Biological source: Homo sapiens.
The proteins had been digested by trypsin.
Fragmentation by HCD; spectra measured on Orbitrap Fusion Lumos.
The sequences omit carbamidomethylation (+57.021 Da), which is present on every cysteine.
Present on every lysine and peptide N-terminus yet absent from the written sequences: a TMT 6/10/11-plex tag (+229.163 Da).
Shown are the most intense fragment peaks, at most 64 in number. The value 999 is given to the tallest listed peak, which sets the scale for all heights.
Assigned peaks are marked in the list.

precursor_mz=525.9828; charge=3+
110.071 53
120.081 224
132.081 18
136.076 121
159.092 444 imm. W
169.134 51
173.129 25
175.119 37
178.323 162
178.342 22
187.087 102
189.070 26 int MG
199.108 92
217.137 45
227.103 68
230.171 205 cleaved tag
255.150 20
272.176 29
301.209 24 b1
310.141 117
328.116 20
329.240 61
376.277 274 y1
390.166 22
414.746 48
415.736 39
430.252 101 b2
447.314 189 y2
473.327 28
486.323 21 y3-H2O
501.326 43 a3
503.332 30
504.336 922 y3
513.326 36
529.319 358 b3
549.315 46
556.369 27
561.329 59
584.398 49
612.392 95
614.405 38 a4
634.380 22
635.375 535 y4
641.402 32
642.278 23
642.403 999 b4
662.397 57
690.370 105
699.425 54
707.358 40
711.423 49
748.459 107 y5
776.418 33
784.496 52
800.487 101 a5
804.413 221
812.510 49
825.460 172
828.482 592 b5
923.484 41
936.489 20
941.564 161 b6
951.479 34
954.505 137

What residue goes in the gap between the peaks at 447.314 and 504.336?
The two peaks differ by 57.022; this matches glycine (G), residue mass 57.021.

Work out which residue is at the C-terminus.
K, that is, lysine.

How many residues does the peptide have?
Length: 10 residues.

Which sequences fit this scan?
AEVLWLMGAK
Assignment confidence: 99%